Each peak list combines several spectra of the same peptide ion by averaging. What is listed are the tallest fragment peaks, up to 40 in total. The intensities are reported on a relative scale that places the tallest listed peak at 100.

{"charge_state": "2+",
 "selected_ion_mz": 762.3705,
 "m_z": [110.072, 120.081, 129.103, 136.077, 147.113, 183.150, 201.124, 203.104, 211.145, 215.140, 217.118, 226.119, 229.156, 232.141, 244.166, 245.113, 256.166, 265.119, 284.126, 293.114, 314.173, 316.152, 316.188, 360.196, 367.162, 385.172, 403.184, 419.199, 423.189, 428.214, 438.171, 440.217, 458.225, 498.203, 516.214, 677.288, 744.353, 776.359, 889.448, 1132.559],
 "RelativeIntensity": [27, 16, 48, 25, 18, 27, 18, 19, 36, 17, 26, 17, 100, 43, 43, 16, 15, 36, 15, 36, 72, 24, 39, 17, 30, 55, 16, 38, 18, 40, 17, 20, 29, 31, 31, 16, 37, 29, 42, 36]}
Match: EYVGSVIVNESN[+0.9840]GR (prob. 0.85)
Modifications: deamidation on N12 | Matched intensity: 21%
Peak annotations: immonium Y at 136.077 | y2 at 232.141 | a2 at 265.119 | b2 at 293.114 | y6 at 677.288 | y7 at 776.359 | y8 at 889.448 | y11 at 1132.559

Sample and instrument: Organism(s): Escherichia coli. The peptide ions were fragmented by HCD.